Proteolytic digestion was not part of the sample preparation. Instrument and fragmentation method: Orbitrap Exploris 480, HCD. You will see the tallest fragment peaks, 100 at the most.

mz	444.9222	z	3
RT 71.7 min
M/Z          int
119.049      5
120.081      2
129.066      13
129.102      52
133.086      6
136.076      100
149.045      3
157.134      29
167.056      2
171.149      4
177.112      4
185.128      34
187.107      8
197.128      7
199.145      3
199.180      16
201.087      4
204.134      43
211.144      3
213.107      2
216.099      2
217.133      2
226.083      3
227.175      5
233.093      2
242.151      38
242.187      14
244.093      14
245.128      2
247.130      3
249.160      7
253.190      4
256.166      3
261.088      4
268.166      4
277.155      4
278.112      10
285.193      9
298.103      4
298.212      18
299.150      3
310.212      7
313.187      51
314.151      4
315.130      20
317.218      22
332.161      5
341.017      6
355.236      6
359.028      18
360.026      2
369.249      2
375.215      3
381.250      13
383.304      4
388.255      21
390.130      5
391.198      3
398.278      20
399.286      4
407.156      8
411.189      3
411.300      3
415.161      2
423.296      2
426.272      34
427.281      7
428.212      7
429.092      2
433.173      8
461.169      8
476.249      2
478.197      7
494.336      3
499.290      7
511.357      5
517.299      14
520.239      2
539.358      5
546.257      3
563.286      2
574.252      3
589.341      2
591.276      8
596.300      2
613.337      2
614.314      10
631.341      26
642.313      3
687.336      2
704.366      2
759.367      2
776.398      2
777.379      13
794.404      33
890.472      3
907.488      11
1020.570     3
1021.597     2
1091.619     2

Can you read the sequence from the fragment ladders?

The precursor appears at m/z 444.9222 with charge 3+; its neutral mass is 1331.745 Da.

Series: y; read from: C-terminus; start: water plus a proton (19.018):
y2 204.134: +185.116 = possibly G + K
y3 317.218: +113.084 = L/I
y4 388.255: +71.037 = A
y5 517.299: +129.044 = E
y6 631.341: +114.042 = N
y7 794.404: +163.063 = Y
y8 907.488: +113.084 = L/I
y9 1020.570: +113.082 = L/I
y10 1091.619: +71.049 = A
From the last y ion to the intact peptide (MH+): 241.13 = possibly L/I + Q

The b ions, taken from the N-terminus, build up from a proton (1.007):
b? 129.066: +128.059 = possibly Q, or A + G
b? 242.151: +113.085 = L/I
b? 313.187: +71.036 = A
b? 426.272: +113.085 = L/I
b? 539.358: +113.086 = L/I

Putting the steps together: [128.059 Da]LALLYNEAL[185.116 Da]. This is not a full sequence. Leu and Ile weigh the same, so both are written L.

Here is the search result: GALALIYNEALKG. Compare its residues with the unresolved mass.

- GA: calculated 128.059, observed 128.059
- KG: calculated 185.116, observed 185.116
The peptide's calculated mass is 1331.745 Da.

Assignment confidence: confident
What each peak is:
ion	m/z
y_2	204.134
y_3	317.218
y_4	388.255
y_5	517.299
y_6	631.341
y_7	794.404
y_8	907.488
y_9	1020.570
y_10	1091.619
b_2	129.066
b_3	242.151
b_4	313.187
b_5	426.272
b_6	539.358
y_2-NH3	187.107
y_5-H2O	499.290
y_6-H2O	613.337
y_6-NH3	614.314
y_7-H2O	776.398
y_7-NH3	777.379
a_4	285.193
a_5	398.278
a_6	511.357
int(AL-CO)	157.134
int(AL)	185.128
int(LI-CO)	199.180
int(EA)	201.087
int(NE-CO)	216.099
int(NE-H2O)	226.083
int(LI)	227.175
int(LK)	242.187
int(NE)	244.093
int(IY-CO)	249.160
int(ALA)	256.166
int(IY)	277.155
int(YN)	278.112
int(LAL)	298.212
int(NEA)	315.130
int(ALAL)	369.249
int(IYN)	391.198
int(YNE)	407.156
int(LALI)	411.300
int(NEAL)	428.212
int(YNEA)	478.197
int(IYNE)	520.239
imm(Y)	136.076